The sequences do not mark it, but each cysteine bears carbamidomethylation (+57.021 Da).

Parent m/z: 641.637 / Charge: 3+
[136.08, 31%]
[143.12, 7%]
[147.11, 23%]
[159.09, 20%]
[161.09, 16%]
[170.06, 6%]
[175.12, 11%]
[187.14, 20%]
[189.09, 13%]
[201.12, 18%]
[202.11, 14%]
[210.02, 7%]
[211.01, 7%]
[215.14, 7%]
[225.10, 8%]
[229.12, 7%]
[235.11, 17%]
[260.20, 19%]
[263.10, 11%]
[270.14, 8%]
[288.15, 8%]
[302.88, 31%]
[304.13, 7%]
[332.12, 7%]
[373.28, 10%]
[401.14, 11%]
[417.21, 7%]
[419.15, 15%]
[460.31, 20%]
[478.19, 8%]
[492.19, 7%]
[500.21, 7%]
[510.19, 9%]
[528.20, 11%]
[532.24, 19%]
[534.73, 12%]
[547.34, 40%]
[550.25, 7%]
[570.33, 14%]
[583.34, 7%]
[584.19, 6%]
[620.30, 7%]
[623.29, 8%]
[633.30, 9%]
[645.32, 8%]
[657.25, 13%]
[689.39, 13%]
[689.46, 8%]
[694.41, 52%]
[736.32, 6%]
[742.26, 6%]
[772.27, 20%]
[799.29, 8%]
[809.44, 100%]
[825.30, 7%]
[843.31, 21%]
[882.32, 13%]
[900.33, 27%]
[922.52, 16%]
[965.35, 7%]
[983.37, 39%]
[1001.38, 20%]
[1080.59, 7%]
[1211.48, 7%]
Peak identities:
- y(1), 147.11
- y(2), 260.20
- y(3), 373.28
- y(3)++, 187.14
- y(4), 460.31
- y(5), 547.34
- y(6), 694.41
- y(7), 809.44
- y(8), 922.52
- y(10), 1080.59
- b(2), 189.09
- b(5), 528.20
- b(6), 657.25
- b(7), 772.27
- b(8), 843.31
- b(9), 900.33
- b(10), 1001.38
- b(5)-H2O, 510.19
- b(8)-H2O, 825.30
- b(9)-H2O, 882.32
- b(10)-H2O, 983.37
- b(10)-H2O++, 492.19
- b(12)-H2O, 1211.48
- a(2), 161.09
- a(5), 500.21
- int SL, 201.12
- int TL, 215.14
- int SH, 225.10
- int LD, 229.12
- int FS, 235.11
- int DF, 263.10
- int SSL-H2O, 270.14
- int SSL, 288.15
Proposed peptides:
1) TSDSHEDAGTLDFSSLLK | 0.99
Chemical formula: C81H127N21O33
Matched intensity: 65%
Backbone bonds with an ion: 14 of 17
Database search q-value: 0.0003
Taxon: Mus musculus
Stretches of unproven order: T1-S2, D3-H5

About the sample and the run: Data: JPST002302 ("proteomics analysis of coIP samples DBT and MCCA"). In terms of species, the sample is from Mus musculus. The sample: treatment: anti-MCCA antibody pull-down. Enzyme used for proteolysis: trypsin. Setup: Q Exactive, HCD.